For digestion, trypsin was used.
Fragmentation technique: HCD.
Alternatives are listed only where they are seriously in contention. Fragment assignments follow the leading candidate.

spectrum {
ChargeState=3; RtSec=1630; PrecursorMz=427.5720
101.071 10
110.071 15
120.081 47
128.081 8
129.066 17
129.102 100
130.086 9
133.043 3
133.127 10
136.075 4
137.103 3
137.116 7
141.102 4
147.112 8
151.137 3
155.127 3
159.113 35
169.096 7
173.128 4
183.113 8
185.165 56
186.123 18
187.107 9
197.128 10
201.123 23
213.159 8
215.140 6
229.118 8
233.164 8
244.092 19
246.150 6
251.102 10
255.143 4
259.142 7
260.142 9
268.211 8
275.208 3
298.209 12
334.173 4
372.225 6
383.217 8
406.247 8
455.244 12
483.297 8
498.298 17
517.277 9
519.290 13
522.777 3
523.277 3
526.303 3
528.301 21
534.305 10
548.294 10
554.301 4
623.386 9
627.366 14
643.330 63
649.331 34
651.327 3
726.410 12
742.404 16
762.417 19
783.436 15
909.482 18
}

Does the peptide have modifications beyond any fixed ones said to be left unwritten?
Modifications to report: none.

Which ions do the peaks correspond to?
147.11 (y1+ +K); 275.21 (y2+ +K); 406.25 (y3+ +M); 534.31 (y4+ +Q); 649.33 (y5+ +D); 762.42 (y6+ +L); 909.48 (y7+ +F); 455.24 (y7++); 548.29 (y9++ +SV); 186.12 (b2+ +GK); 372.23 (b4+ +SV); 519.29 (b5+ +F); 129.10 (y1-H2O+); 130.09 (y1-NH3+); 517.28 (y4-NH3+); 259.14 (y4-NH3++); 169.10 (b2-NH3+); 255.14 (b3-H2O+); 334.17 (internal SVF); 101.07 (Q immonium); 120.08 (F immonium)

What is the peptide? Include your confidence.
GKSVFLDQMKK (0.99)

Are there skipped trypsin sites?
Uncut after K2 and K10; total 2.